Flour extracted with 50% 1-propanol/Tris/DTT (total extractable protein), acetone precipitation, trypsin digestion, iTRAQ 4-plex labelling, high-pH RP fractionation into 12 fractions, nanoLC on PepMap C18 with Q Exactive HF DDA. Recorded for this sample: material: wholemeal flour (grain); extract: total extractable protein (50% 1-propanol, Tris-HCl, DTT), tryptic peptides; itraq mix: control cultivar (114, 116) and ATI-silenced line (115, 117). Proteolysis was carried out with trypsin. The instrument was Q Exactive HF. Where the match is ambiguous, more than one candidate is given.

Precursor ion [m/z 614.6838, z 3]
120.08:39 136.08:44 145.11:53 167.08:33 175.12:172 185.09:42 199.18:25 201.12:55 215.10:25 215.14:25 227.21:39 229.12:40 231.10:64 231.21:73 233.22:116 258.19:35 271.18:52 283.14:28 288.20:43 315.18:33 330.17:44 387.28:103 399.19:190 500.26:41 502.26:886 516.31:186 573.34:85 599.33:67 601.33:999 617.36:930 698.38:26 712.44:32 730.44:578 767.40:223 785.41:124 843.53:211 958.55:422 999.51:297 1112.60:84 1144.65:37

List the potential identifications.
- (itraq4)-LEDVPSVDLITEVLR: 99%

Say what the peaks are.
b4 = 601.33, y5 = 617.36, b3 = 502.26, y6 = 730.44, y8 = 958.55, b8 = 999.51, b6-18 = 767.40, y7 = 843.53, int(DVPS) = 399.19, y4 = 516.31, y1 = 175.12, b6 = 785.41, a4 = 573.34, b9 = 1112.60, int(TE) = 231.10, int(DL-28) = 201.12, cleaved tag = 145.11, y2-17 = 271.18, int(TEV) = 330.17, y2 = 288.20, int(PS) = 185.09, int(DL) = 229.12, y10 = 1144.65, b1 = 258.19, int(PS-18) = 167.08, y6-18 = 712.44, b5 = 698.38, int(DV) = 215.10, int(IT) = 215.14